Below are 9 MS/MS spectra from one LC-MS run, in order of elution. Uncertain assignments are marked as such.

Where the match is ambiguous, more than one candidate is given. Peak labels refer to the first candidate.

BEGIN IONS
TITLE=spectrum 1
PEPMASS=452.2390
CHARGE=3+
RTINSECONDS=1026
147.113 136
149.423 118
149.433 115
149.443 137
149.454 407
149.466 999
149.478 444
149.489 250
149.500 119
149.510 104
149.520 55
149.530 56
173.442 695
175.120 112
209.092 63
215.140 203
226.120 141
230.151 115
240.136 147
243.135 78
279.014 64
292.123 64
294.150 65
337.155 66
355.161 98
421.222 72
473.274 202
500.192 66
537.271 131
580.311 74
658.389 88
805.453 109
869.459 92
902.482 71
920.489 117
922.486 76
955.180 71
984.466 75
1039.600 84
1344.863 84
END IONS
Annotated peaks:
147.113 → y1
294.150 → y2
537.271 → y5
869.459 → y8
243.135 → b2
230.151 → y2-CH4SO
473.274 → y5-CH4SO
658.389 → y7-CH4SO
920.489 → y9-CH4SO
215.140 → a2
Ranked matches:
* IEKDFGKGSVM(ox)K - high, 85%
* anything else - very low, 15%
Modifications: oxidation on M11
Calculated monoisotopic mass: 1353.6962 Da
Share of listed intensity explained: 20%
Species: Clostridioides difficile

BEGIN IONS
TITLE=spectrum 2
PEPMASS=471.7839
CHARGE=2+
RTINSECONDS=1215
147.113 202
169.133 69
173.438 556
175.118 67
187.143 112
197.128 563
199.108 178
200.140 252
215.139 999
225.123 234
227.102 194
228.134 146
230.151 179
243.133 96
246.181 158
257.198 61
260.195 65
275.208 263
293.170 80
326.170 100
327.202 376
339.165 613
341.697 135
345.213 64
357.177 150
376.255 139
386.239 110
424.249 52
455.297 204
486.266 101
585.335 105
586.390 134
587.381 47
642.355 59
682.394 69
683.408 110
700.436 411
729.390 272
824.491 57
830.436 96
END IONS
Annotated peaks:
147.113 → y1
275.208 → y2
376.255 → y3
586.390 → y5
700.436 → y6
243.133 → b2
357.177 → b3
257.198 → y2-H2O
455.297 → y4-H2O
683.408 → y6-NH3
225.123 → b2-H2O
339.165 → b3-H2O
215.139 → a2
199.108 → int(PT)
200.140 → int(IN-CO)
228.134 → int(IN)
230.151 → int(TK)
327.202 → int(PTK)
Ranked matches:
* EINIPTKK - high, 85%
* anything else - very low, 15%
Modifications: none
Calculated monoisotopic mass: 941.5546 Da
Share of listed intensity explained: 60%
Species: Clostridioides difficile
Another precursor seems to contribute: ITSGPAIER, 2+, precursor 472.26. Ions: y1 175.118, y5 585.335, y6 642.355, y7 729.390, y8 830.436

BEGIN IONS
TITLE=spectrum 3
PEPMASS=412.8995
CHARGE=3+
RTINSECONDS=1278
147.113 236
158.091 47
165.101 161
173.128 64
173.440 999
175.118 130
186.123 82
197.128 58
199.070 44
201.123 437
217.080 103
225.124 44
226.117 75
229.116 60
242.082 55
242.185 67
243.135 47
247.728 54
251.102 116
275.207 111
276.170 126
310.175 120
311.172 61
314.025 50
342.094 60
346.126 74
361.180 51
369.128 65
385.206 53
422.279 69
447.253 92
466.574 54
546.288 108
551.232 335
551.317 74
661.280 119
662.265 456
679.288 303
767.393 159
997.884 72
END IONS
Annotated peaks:
147.113 → y1
275.207 → y2
422.279 → y3
551.317 → y4
767.393 → y6
242.185 → b2
Ranked matches:
* LKDISEEFKK - high, 90%
Modifications: none
Calculated monoisotopic mass: 1235.6762 Da
Share of listed intensity explained: 13%
Species: Clostridioides difficile

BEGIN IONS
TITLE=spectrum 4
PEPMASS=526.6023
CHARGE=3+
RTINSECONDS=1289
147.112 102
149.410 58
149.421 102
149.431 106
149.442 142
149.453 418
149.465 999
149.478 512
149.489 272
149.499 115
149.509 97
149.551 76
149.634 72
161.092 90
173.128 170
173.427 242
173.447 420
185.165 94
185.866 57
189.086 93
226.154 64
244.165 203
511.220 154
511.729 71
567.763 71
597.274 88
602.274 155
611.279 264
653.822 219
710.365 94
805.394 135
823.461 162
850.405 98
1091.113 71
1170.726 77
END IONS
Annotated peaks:
147.112 → y1
244.165 → y2
511.220 → b8++
567.763 → b9++
611.279 → b10++
226.154 → y2-H2O
602.274 → b10-H2O++
Ranked matches:
* YRDGREEDISIPK - high, 90%
Modifications: none
Calculated monoisotopic mass: 1576.7845 Da
Share of listed intensity explained: 16%
Species: Clostridioides difficile

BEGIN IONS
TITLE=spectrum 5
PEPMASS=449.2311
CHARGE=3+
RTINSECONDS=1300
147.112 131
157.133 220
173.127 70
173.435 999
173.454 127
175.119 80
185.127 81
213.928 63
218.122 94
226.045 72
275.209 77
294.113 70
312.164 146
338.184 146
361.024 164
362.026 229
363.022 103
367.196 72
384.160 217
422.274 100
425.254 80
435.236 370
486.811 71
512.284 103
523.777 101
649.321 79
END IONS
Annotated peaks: no assignments
Ranked matches: not identified

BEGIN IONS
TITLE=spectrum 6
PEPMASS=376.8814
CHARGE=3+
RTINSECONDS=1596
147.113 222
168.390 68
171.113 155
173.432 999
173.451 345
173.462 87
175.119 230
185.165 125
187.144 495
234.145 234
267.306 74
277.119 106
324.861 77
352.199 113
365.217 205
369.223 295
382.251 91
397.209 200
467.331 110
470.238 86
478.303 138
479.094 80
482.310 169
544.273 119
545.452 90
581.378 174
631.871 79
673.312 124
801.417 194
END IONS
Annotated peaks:
147.113 → y1
234.145 → y2
397.209 → y3
544.273 → y4
673.312 → y5
801.417 → y6
187.144 → a2
Ranked matches:
* LTLKEFYSK - very high, 98%
Modifications: none
Calculated monoisotopic mass: 1127.6227 Da
Share of listed intensity explained: 29%
Species: Clostridioides difficile

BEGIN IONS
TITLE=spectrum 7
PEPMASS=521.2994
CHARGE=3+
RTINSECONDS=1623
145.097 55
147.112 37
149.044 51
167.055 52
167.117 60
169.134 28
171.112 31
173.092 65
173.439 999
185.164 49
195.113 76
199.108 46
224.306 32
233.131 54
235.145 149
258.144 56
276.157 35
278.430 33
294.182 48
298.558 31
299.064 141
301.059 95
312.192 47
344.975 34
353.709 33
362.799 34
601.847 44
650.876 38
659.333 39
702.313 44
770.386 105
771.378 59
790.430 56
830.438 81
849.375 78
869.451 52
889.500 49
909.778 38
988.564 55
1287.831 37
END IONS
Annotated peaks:
147.112 → y1
276.157 → y2
790.430 → y7
889.500 → y8
988.564 → y9
601.847 → y11++
258.144 → y2-H2O
235.145 → a2
Ranked matches:
* VYPTLVVKDTGLEK - high, 90%
Modifications: none
Calculated monoisotopic mass: 1560.8763 Da
Share of listed intensity explained: 15%
Species: Clostridioides difficile

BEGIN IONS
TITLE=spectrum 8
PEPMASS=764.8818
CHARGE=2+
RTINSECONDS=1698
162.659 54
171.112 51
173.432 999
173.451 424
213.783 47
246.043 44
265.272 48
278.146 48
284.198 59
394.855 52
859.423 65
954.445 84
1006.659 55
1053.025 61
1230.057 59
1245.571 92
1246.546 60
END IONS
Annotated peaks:
954.445 → y8
1245.571 → y10
171.112 → b2
284.198 → b3
Ranked matches:
* GLIYQDEEGTYLK - moderate, 75%
* anything else - very low, 25%

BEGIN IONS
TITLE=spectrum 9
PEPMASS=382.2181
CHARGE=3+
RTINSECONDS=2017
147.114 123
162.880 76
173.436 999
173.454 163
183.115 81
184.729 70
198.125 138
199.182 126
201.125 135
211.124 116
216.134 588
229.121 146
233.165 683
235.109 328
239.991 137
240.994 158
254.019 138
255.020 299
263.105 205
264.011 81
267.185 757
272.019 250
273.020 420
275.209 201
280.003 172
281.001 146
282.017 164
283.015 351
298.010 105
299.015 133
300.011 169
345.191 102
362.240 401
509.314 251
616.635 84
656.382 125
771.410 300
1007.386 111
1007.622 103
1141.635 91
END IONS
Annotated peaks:
147.114 → y1
275.209 → y2
362.240 → y3
509.314 → y4
656.382 → y5
771.410 → y6
233.165 → a2
Ranked matches:
* FIIDFFSKK - very high, 98%
Modifications: none
Calculated monoisotopic mass: 1143.6328 Da
Share of listed intensity explained: 23%
Species: Clostridioides difficile

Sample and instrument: Species of origin: Clostridioides difficile 630. RNA-binding proteins of Clostridium difficile strain 630 were captured from cell lysate with biotinylated bait RNAs on streptavidin beads and identified by mass spectrometry. Sample conditions: strain: 630; material: cell lysate; extract: RNA-bait pull-down eluate (streptavidin beads). For digestion, trypsin was used. Tandem mass spectra were obtained on Orbitrap Fusion by means of HCD fragmentation.